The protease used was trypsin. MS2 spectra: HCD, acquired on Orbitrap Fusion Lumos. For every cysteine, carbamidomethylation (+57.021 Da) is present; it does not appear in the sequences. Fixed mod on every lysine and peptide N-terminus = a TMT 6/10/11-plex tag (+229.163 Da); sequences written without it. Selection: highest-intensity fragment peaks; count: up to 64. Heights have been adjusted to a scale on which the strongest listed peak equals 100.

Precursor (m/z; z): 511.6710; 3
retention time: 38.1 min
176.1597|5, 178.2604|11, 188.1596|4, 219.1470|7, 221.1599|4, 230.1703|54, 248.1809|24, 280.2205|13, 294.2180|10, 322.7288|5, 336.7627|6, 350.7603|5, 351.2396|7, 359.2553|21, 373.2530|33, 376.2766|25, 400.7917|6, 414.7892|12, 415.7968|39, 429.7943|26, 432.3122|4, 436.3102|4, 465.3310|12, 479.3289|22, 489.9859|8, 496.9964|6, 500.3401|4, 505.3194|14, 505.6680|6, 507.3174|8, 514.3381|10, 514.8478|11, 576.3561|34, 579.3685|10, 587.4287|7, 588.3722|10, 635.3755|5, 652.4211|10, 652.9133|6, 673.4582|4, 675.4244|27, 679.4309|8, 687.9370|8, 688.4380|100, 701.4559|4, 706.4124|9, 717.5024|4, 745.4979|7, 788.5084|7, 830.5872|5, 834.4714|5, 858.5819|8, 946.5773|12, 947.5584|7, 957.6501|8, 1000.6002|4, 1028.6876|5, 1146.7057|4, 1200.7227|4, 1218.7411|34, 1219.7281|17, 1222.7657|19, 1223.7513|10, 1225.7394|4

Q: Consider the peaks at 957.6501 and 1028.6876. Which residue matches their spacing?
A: Spacing 71.0375 -> alanine (A), residue mass 71.0371.

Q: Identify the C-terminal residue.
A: K = lysine.

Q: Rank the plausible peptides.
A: KGTIVAEK
Est. probability: 0.99

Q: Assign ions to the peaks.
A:
230.1703: tag ion
294.2180: b1(2+)
322.7288: b2(2+)
373.2530: b3(2+)
376.2766: y1
429.7943: b4(2+)
479.3289: b5(2+)
505.3194: y2
505.6680: precursor-H2O(3+)
514.8478: b6(2+)
576.3561: y3
579.3685: b7(2+)
587.4287: b1
675.4244: y4
717.5024: a3
745.4979: b3
788.5084: y5
830.5872: a4
858.5819: b4
946.5773: y7
957.6501: b5
1028.6876: b6
Likely also present: KLQAQMK (3+, m/z 512.00): y2 507.3174, y3 635.3755, y4 706.4124, y5 834.4714, y6 947.5584